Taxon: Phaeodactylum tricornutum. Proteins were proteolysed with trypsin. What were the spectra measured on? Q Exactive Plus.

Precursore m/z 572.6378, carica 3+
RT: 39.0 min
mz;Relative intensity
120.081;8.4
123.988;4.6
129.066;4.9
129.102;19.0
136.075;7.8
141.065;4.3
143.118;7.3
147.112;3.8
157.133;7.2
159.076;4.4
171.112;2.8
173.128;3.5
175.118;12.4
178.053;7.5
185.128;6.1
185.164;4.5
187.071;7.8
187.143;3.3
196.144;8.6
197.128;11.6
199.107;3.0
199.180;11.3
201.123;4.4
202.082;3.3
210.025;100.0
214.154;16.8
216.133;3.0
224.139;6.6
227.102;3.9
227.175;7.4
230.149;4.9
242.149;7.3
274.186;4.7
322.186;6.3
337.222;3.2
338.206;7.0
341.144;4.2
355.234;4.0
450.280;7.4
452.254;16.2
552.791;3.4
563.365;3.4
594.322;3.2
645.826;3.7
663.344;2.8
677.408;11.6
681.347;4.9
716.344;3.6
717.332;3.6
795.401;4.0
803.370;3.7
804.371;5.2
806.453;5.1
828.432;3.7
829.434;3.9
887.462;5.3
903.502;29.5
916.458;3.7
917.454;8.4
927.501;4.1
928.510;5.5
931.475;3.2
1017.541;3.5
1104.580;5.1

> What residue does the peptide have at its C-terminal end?
Arginine, written R.

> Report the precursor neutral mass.
1714.892 Da, which is the difference m/z − 1.00728 multiplied by 3.

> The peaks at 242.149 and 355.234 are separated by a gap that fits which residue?
Observed 113.085, residue mass 113.084, matched to leucine or isoleucine (L/I).

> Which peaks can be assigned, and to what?
120.081 -> F immonium, 175.118 -> y(1), 214.154 -> a(2), 224.139 -> b(2)-H2O, 242.149 -> b(2), 322.186 -> y(2), 337.222 -> b(3)-H2O, 338.206 -> b(3)-NH3, 341.144 -> NPE internal, 355.234 -> b(3), 450.280 -> y(3), 452.254 -> y(7)(2+), 552.791 -> y(9)(2+), 563.365 -> y(4), 594.322 -> b(6)-H2O, 645.826 -> y(11)(2+), 677.408 -> y(5), 681.347 -> y(12)(2+), 795.401 -> b(8)-H2O, 806.453 -> y(6), 903.502 -> y(7), 1017.541 -> y(8), 1104.580 -> y(9)

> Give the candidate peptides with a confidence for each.
QLLAGESNPENIKFR
Confidence: 90%

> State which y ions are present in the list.
y1, y2, y3, y4, y5, y6, y7, y8, y9, y11 and y12.

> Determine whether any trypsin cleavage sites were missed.
Missed cleavage count: 1; located after K13.